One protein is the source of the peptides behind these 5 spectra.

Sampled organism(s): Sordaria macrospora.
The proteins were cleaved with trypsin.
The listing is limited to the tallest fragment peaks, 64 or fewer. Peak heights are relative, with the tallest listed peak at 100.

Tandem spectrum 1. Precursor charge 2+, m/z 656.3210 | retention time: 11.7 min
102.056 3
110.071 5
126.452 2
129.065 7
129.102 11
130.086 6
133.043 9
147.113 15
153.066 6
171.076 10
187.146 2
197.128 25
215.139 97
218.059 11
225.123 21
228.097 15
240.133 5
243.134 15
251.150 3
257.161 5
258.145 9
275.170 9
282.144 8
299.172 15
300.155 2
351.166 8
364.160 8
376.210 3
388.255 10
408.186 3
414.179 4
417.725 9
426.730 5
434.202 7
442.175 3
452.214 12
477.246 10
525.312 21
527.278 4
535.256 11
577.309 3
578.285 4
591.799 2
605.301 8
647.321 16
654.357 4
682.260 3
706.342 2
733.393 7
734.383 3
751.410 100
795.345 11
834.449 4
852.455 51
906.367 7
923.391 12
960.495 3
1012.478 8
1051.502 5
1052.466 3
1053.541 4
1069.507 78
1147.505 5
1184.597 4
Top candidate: EIGC[+57.0215]TPEHLQK
Match confidence: 0.99
Marked peaks: 147.113 is y1 +K, 275.170 is y2 +Q, 388.255 is y3 +L, 525.312 is y4 +H, 654.357 is y5 +E, 751.410 is y6 +P, 376.210 is y6(2+), 852.455 is y7 +T, 426.730 is y7(2+), 1012.478 is y8 +C[+57.0215], 1069.507 is y9 +G, 535.256 is y9(2+), 591.799 is y10(2+) +I, 243.134 is b2 +EI, 300.155 is b3 +G, 129.102 is y1-H2O, 130.086 is y1-NH3, 257.161 is y2-H2O, 258.145 is y2-NH3, 733.393 is y6-H2O, 734.383 is y6-NH3, 834.449 is y7-H2O, 417.725 is y7-H2O(2+), 1051.502 is y9-H2O, 225.123 is b2-H2O, 282.144 is b3-H2O, 442.175 is b4-H2O, 906.367 is b8-H2O, 1147.505 is b10-H2O, 102.056 is a1, 215.139 is a2, 647.321 is parent-H2O(2+), 218.059 is int(GC[+57.0215]), 251.150 is int(HL), 364.160 is int(PEH), 477.246 is int(PEHL), 605.301 is int(PEHLQ), 110.071 is H immonium, 133.043 is C(cam) immonium

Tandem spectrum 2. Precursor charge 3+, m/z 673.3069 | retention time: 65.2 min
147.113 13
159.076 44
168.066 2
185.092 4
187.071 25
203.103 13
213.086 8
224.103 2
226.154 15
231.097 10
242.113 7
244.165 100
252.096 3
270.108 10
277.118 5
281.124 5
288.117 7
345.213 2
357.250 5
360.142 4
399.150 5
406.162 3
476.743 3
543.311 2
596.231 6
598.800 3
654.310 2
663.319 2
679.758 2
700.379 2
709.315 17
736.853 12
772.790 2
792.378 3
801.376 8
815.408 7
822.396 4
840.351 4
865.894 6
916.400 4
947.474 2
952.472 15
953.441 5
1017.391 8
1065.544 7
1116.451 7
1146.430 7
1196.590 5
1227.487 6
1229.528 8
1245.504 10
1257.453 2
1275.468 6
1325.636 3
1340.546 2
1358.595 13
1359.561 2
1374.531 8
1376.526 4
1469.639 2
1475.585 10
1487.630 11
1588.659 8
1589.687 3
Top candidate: DATEEFEMLHDDEVIPK
Match confidence: 0.99
Marked peaks: 147.113 is y1 +K, 244.165 is y2 +P, 357.250 is y3 +I, 700.379 is y6 +DEV, 815.408 is y7 +D, 952.472 is y8 +H, 476.743 is y8(2+), 1065.544 is y9 +L, 1196.590 is y10 +M, 598.800 is y10(2+), 1325.636 is y11 +E, 663.319 is y11(2+), 736.853 is y12(2+) +F, 801.376 is y13(2+) +E, 865.894 is y14(2+) +E, 187.071 is b2 +DA, 288.117 is b3 +T, 226.154 is y2-H2O, 654.310 is y11-H2O(2+), 792.378 is y13-H2O(2+), 270.108 is b3-H2O, 399.150 is b4-H2O, 772.790 is b13-H2O(2+), 159.076 is a2, 203.103 is int(TE-CO), 213.086 is int(TE-H2O), 231.097 is int(TE), 277.118 is int(EF), 406.162 is int(EEF)

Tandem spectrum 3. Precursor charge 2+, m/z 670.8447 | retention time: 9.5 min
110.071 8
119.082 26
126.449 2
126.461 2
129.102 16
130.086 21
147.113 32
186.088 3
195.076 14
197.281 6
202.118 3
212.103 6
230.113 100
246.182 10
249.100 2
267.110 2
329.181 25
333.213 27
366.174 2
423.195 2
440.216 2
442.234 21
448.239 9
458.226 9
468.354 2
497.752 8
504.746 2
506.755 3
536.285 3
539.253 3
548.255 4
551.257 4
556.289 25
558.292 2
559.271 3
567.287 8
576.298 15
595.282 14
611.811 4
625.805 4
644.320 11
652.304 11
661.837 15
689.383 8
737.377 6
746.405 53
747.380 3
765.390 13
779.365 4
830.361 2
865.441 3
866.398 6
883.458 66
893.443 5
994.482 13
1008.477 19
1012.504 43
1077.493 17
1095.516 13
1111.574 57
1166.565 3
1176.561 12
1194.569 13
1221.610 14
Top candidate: TQVEHGIQDSVK
Match confidence: 0.99
Marked peaks: 147.113 is y1 +K, 246.182 is y2 +V, 333.213 is y3 +S, 448.239 is y4 +D, 576.298 is y5 +Q, 689.383 is y6 +I, 746.405 is y7 +G, 883.458 is y8 +H, 442.234 is y8(2+), 1012.504 is y9 +E, 506.755 is y9(2+), 1111.574 is y10 +V, 556.289 is y10(2+), 230.113 is b2 +TQ, 329.181 is b3 +V, 458.226 is b4 +E, 595.282 is b5 +H, 652.304 is b6 +G, 765.390 is b7 +I, 893.443 is b8 +Q, 1008.477 is b9 +D, 504.746 is b9(2+), 1095.516 is b10 +S, 548.255 is b10(2+), 1194.569 is b11 +V, 129.102 is y1-H2O, 130.086 is y1-NH3, 558.292 is y5-H2O, 559.271 is y5-NH3, 865.441 is y8-H2O, 994.482 is y9-H2O, 497.752 is y9-H2O(2+), 1221.610 is y11-H2O, 611.811 is y11-NH3(2+), 212.103 is b2-H2O, 440.216 is b4-H2O, 747.380 is b7-H2O, 1077.493 is b10-H2O, 539.253 is b10-H2O(2+), 1176.561 is b11-H2O, 202.118 is a2, 567.287 is a5, 661.837 is parent-H2O(2+), 249.100 is int(EH-H2O), 267.110 is int(EH), 366.174 is int(VEH), 423.195 is int(VEHG), 110.071 is H immonium

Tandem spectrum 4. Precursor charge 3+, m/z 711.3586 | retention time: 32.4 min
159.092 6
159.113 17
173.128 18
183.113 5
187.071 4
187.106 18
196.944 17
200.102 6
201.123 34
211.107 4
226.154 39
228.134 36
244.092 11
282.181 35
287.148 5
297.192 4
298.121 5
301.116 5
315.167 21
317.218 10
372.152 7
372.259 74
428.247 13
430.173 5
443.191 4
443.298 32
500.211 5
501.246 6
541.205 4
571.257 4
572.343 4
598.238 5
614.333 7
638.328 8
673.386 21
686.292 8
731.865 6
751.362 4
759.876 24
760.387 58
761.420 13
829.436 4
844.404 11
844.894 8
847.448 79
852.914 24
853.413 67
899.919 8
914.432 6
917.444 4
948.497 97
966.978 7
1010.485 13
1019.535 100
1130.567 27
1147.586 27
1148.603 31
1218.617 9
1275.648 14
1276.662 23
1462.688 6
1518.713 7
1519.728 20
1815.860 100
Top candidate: ISVQWGGEGAQATSSTEAPKK
Match confidence: 0.99
Marked peaks: 372.259 is y3 +PKK, 443.298 is y4 +A, 572.343 is y5 +E, 673.386 is y6 +T, 847.448 is y8 +SS, 948.497 is y9 +T, 1019.535 is y10 +A, 1147.586 is y11 +Q, 1218.617 is y12 +A, 1275.648 is y13 +G, 638.328 is y13(2+), 1518.713 is y16 +GGE, 759.876 is y16(2+), 852.914 is y17(2+) +W, 201.123 is b2 +IS, 428.247 is b4 +VQ, 614.333 is b5 +W, 914.432 is b9, 829.436 is y8-H2O, 1130.567 is y11-NH3, 751.362 is y16-NH3(2+), 844.404 is y17-NH3(2+), 1815.860 is y18-NH3, 183.113 is b2-H2O, 282.181 is b3-H2O, 173.128 is a2, 159.113 is int(SV-CO), 187.071 is int(GE), 187.106 is int(SV), 200.102 is int(AQ), 226.154 is int(PK), 228.134 is int(VQ), 244.092 is int(GGE), 297.192 is int(APK), 301.116 is int(GGEG), 315.167 is int(SVQ), 430.173 is int(WGGE), 501.246 is int(SVQW), 159.092 is W immonium

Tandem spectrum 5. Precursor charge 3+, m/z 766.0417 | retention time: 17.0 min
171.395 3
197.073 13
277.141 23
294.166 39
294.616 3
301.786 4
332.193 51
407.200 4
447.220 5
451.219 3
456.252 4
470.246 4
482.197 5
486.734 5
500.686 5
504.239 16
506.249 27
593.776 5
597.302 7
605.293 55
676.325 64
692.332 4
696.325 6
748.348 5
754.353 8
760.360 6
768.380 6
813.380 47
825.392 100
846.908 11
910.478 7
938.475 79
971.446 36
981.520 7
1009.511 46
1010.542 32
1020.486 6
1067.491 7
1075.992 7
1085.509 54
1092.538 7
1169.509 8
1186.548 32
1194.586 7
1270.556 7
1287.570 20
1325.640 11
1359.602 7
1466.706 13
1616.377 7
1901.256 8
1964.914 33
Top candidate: HRPDVYGLATTNGTHATGDGQK
Match confidence: 0.99
Marked peaks: 332.193 is y3 +GQK, 447.220 is y4 +D, 504.239 is y5 +G, 605.293 is y6 +T, 676.325 is y7 +A, 813.380 is y8 +H, 407.200 is y8(2+), 971.446 is y10 +GT, 1085.509 is y11 +N, 1186.548 is y12 +T, 593.776 is y12(2+), 1287.570 is y13 +T, 294.166 is b2 +HR, 506.249 is b4 +PD, 768.380 is b6 +VY, 825.392 is b7 +G, 938.475 is b8 +L, 1009.511 is b9 +A, 1325.640 is b12 +TTN, 1964.914 is b19, 1067.491 is y11-H2O, 1169.509 is y12-NH3, 1270.556 is y13-NH3, 277.141 is b2-NH3, 1092.538 is b10-H2O, 1194.586 is b11-NH3, 597.302 is b11-H2O(2+), 1466.706 is b14-NH3, 981.520 is a9, 760.360 is parent-NH3(3+)

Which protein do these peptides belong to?
fumarate reductase (NADH) (SMACR_05782, A0A8S8ZKZ3).

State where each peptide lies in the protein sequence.
TQVEHGIQDSVK (55-66), HRPDVYGLATTNGTHATGDGQK (209-230), EIGCTPEHLQK (346-356), ISVQWGGEGAQATSSTEAPKK (492-512), DATEEFEMLHDDEVIPK (580-596).

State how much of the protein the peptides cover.
Coverage: 83 of 615 residues, 13%.